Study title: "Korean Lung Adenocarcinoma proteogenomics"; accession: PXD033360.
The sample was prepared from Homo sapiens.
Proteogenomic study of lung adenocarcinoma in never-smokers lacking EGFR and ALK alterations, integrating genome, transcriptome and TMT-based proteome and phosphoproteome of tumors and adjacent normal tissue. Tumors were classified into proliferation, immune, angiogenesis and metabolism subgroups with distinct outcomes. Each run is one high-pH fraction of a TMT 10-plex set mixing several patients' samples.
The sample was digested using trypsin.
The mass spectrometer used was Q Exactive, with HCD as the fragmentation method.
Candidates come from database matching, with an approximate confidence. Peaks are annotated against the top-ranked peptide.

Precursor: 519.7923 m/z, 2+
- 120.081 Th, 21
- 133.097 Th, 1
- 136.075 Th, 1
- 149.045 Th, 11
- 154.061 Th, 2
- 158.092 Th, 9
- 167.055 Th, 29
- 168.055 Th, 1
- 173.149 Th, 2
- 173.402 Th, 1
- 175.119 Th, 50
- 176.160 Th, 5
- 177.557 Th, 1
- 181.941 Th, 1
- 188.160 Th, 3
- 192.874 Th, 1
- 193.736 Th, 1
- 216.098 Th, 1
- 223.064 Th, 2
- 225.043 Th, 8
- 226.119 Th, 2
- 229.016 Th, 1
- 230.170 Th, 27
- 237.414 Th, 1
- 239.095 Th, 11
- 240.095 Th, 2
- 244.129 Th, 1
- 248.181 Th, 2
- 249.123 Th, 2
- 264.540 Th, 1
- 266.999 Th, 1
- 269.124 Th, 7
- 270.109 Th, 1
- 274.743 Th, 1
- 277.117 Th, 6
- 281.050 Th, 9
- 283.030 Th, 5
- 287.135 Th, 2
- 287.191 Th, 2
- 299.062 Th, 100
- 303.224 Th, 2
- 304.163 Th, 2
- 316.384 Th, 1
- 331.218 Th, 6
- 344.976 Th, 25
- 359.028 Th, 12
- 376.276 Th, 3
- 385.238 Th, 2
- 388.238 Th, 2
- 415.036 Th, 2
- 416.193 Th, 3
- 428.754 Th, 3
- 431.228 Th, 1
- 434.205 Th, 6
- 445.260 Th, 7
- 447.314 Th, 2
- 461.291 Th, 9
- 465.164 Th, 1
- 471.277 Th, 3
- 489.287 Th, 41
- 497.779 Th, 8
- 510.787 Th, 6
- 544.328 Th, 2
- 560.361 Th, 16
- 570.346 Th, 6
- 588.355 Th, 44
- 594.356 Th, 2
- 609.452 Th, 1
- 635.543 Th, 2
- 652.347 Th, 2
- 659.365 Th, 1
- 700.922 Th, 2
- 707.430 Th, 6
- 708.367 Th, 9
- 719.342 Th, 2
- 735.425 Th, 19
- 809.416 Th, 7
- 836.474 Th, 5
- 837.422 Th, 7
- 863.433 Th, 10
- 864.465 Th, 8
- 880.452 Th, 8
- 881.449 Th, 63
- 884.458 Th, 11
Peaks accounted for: 175.119 (y1); 304.163 (y2); 708.367 (y6); 331.218 (b1); 388.238 (b2); 489.287 (b3); 588.355 (b4); 735.425 (b5); 864.465 (b6); 158.092 (y1-NH3); 287.135 (y2-NH3); 434.205 (y3-NH3); 471.277 (b3-H2O); 570.346 (b4-H2O); 303.224 (a1); 461.291 (a3); 560.361 (a4); 707.430 (a5); 836.474 (a6); 510.787 (prec-H2O 2+); 120.081 (immonium F); 230.170 (cleaved tag)
Putative peptide: (+229.16)-TGTVFER
Estimated probability: 98%
PTMs: a TMT 6/10/11-plex tag on the N-terminus
Elemental formula: C43[13C]4H76N11[15N]O14
Calculated monoisotopic mass: 1037.5708 Da
Precursor error: -0.8 ppm
Bond coverage: 6 of 6
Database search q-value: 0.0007
Taxon: Homo sapiens
Observed mass: 1037.570 Da
Order taken from the database: none